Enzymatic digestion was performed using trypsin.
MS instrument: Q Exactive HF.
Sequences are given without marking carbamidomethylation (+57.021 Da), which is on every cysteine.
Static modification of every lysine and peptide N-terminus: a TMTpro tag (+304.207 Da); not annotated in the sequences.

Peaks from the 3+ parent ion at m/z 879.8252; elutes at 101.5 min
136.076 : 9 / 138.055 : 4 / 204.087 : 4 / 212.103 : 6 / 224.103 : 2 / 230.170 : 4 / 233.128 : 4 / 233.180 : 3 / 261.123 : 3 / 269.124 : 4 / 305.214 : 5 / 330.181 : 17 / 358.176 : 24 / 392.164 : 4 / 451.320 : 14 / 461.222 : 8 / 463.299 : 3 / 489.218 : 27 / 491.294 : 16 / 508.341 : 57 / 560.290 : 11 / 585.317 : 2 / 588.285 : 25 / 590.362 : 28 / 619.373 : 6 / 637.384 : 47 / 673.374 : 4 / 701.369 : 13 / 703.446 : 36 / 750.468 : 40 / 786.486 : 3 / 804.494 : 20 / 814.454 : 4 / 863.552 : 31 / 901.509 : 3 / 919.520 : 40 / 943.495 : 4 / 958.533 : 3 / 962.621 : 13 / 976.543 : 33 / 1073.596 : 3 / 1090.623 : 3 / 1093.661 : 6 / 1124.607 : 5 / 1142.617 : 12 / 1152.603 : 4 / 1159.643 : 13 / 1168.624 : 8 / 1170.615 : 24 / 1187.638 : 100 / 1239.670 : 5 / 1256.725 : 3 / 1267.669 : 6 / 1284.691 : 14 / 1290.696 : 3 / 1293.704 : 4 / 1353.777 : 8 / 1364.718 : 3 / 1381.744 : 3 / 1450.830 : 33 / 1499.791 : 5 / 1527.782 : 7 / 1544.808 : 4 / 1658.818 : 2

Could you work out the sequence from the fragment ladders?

Charge 3+ and m/z 879.8252 put the neutral mass of the precursor at 2636.454 Da.

y ladder as read from the C-terminus, with water plus a proton (19.018) as the base:
y1 451.320: +432.302 = K(+304.21)
y2 508.341: +57.021 = G
y3 637.384: +129.043 = E
y4 750.468: +113.084 = L/I
y5 863.552: +113.084 = L/I
y6 962.621: +99.069 = V
y7 1093.661: +131.040 = M
y8 1256.725: +163.064 = Y
y9 1353.777: +97.052 = P
y10 1450.830: +97.053 = P
From: last y ion; to: whole peptide (MH+); difference: 1186.63 = an unread stretch

The b series goes from the N-terminus, and its starting value is a proton (1.007):
b1 491.294: +490.287 = W with the terminal +304.21
b2 590.362: +99.068 = V
b3 703.446: +113.084 = L/I
b4 804.494: +101.048 = T
b5 919.520: +115.026 = D
b6 976.543: +57.023 = G
b7 1073.596: +97.053 = P
b8 1187.638: +114.042 = N
b9 1284.691: +97.053 = P
b10 1381.744: +97.053 = P
b11 1544.808: +163.064 = Y

WVLTDGPNPPYMVLLEGK is the matched peptide, and its calculated mass is 2636.453 Da. The ladders do not distinguish L from I.

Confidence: firm, 99%
Fragment ions: 136.076 Imm-Y | 212.103 internal-PN | 233.128 internal-PY-CO | 261.123 internal-PY | 269.124 internal-GPN | 305.214 tag ion | 358.176 internal-PPY | 392.164 internal-PYM | 451.320 y1 | 463.299 a1 | 489.218 internal-PPYM | 491.294 b1 | 508.341 y2 | 588.285 internal-PPYMV | 590.362 b2 | 619.373 y3-H2O | 637.384 y3 | 701.369 internal-PPYMVL | 703.446 b3 | 750.468 y4 | 786.486 b4-H2O | 804.494 b4 | 863.552 y5 | 901.509 b5-H2O | 919.520 b5 | 958.533 b6-H2O | 962.621 y6 | 976.543 b6 | 1073.596 b7 | 1093.661 y7 | 1159.643 a8 | 1170.615 b8-NH3 | 1187.638 b8 | 1256.725 y8 | 1267.669 b9-NH3 | 1284.691 b9 | 1353.777 y9 | 1364.718 b10-NH3 | 1381.744 b10 | 1450.830 y10 | 1527.782 b11-NH3 | 1544.808 b11 | 1658.818 b12-NH3